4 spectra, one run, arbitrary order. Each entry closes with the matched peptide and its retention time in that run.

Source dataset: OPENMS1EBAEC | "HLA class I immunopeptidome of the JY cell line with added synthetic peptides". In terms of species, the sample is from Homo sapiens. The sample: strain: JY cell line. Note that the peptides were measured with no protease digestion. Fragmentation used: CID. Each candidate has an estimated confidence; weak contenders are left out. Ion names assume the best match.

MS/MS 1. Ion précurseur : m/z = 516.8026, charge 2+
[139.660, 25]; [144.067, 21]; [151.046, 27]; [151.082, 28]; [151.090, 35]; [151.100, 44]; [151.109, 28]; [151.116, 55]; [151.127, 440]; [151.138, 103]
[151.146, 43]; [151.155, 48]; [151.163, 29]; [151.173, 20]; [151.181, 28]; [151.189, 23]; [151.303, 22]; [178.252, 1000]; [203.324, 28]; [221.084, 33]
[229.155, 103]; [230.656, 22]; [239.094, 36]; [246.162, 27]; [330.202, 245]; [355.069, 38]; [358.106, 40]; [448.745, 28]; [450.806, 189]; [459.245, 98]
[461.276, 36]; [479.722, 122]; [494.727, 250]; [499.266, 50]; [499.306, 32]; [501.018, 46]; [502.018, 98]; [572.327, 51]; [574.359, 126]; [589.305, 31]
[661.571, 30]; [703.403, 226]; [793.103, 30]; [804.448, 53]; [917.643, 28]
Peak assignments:
* 229.16 = y2
* 330.20 = y3
* 459.25 = y4
* 572.33 = y5
* 461.28 = b4
* 574.36 = b5
* 703.40 = b6
* 804.45 = b7
Candidates:
1. ALYLLETLP, almost certain
Recorded at 83.4 min

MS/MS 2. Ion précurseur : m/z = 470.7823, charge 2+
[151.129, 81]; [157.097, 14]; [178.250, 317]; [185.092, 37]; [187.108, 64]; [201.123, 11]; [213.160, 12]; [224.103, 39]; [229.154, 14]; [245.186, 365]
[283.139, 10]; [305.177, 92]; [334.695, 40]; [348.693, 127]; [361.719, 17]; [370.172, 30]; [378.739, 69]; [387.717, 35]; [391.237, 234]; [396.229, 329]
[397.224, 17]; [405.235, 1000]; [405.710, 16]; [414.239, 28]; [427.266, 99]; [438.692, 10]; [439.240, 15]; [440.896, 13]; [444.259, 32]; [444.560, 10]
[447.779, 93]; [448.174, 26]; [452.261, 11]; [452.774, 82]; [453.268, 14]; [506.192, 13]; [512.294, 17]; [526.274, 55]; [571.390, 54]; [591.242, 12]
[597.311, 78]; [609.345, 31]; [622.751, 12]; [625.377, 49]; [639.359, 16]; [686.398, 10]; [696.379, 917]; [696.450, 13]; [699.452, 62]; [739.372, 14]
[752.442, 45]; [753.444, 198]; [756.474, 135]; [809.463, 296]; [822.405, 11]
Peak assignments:
* 245.19 = y2
* 571.39 = y5
* 699.45 = y6
* 756.47 = y7
* 378.74 = y7 2+
* 427.27 = y8 2+
* 185.09 = b2
* 370.17 = b4
* 526.27 = b5
* 597.31 = b6
* 696.38 = b7
* 348.69 = b7 2+
* 809.46 = b8
* 405.24 = b8 2+
* 224.10 = b3-H2O
* 396.23 = b8-H2O 2+
* 157.10 = a2
* 213.16 = internal VL
* 283.14 = internal PGQ
* 439.24 = internal PGQR
* 609.35 = internal PGQRAV
Candidates:
1. SPGQRAVLL, almost certain
Recorded at 38.4 min

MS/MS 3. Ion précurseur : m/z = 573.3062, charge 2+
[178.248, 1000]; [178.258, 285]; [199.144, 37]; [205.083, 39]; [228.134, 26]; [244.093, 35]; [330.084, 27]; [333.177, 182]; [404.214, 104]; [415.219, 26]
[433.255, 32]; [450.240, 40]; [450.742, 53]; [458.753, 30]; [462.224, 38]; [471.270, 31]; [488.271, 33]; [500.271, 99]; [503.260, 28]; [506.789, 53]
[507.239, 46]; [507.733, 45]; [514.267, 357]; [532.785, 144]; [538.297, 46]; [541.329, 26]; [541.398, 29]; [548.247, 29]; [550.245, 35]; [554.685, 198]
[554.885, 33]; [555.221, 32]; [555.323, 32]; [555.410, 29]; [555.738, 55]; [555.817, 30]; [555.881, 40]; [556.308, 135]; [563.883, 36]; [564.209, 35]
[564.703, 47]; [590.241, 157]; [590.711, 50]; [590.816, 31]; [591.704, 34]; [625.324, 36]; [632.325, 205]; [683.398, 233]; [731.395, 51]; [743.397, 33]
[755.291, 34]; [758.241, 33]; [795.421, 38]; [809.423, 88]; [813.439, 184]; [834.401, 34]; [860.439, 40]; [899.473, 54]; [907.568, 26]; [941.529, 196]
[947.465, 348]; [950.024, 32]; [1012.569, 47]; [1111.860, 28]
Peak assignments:
* 205.08 = y2
* 333.18 = y3
* 404.21 = y4
* 632.33 = y6
* 731.40 = y7
* 860.44 = y8
* 947.47 = y9
* 199.14 = b2
* 415.22 = b4
* 813.44 = b8
* 941.53 = b9
* 471.27 = b9 2+
* 1012.57 = b10
* 506.79 = b10 2+
* 500.27 = y5-NH3
* 795.42 = b8-H2O
Candidates:
1. VVSEVDIAKAD, almost certain
Further peaks fit a co-eluting peptide: RLYHITDQV, 2+, precursor 572.81. Ions: b3 433.26, y4 462.22, b5 683.40, b7 899.47
Recorded at 38.4 min

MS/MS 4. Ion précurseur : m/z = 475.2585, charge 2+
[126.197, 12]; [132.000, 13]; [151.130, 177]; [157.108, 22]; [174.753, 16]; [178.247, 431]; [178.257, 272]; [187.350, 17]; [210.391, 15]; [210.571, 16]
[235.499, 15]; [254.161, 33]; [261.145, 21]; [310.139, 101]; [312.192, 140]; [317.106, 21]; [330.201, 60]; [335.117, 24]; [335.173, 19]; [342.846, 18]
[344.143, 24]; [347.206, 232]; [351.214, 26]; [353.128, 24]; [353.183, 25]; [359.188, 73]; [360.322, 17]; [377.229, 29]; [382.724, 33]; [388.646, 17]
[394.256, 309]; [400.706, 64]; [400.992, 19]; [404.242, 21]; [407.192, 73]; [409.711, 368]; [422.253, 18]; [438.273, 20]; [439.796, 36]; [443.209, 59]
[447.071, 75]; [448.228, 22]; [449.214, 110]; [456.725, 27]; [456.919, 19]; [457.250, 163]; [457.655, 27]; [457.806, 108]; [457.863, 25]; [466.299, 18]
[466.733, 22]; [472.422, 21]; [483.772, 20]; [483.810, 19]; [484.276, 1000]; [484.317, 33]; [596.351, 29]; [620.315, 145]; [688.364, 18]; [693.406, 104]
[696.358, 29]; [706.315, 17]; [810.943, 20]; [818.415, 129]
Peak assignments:
* 330.20 = y3
* 484.28 = y5
* 696.36 = y7
* 254.16 = b2
* 351.21 = b3
* 620.32 = b6
* 359.19 = b7 2+
* 818.42 = b8
* 409.71 = b8 2+
* 312.19 = y3-H2O
* 448.23 = b4-H2O
* 449.21 = b4-NH3
* 400.71 = b8-H2O 2+
* 310.14 = internal PPD
* 353.18 = internal PGPT
* 407.19 = internal PPDP
Candidates:
1. RPPDPGPTL, almost certain
Recorded at 34.6 min